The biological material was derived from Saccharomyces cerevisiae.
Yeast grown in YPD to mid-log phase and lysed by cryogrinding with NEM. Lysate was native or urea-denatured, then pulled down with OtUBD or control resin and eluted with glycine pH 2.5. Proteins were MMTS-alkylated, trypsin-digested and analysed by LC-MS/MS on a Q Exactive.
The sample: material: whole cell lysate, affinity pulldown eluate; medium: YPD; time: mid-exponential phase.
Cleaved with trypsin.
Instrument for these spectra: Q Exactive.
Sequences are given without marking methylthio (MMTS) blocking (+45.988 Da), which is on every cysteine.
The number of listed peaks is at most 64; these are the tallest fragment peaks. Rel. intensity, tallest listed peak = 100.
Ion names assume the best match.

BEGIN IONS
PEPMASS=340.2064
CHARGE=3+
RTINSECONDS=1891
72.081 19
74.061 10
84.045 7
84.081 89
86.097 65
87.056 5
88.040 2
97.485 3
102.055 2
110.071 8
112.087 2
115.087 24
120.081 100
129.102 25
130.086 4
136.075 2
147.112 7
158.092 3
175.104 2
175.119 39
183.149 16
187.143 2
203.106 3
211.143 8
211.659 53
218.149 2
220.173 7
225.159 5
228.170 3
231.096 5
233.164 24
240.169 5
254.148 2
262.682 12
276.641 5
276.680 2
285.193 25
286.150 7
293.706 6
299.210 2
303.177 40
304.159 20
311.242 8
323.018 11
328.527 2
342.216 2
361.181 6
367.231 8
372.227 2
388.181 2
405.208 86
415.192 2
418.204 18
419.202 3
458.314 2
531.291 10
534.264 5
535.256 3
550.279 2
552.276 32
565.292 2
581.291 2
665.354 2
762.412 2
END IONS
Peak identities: [(74.061, "imm T"), (84.045, "imm E-H2O"), (84.081, "imm K-NH3"), (86.097, "imm L/I"), (102.055, "imm E"), (112.087, "imm R-NH3"), (120.081, "imm F"), (129.102, "b2++"), (158.092, "y1-NH3+"), (175.119, "y1+"), (183.149, "PI-CO internal"), (203.106, "y3++"), (211.143, "PI internal"), (231.096, "TE internal"), (240.169, "b2-NH3+"), (276.641, "y4++"), (286.150, "y2-H2O+"), (304.159, "y2+"), (388.181, "y3-NH3+"), (405.208, "y3+"), (534.264, "y4-H2O+"), (535.256, "y4-NH3+"), (552.276, "y4+"), (665.354, "y5+"), (762.412, "y6+")]
Candidate: KKPIFTER, confident, 99%
PTMs: none; Elemental formula: C47H79N13O12; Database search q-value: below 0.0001; Measured neutral mass: 1017.597 Da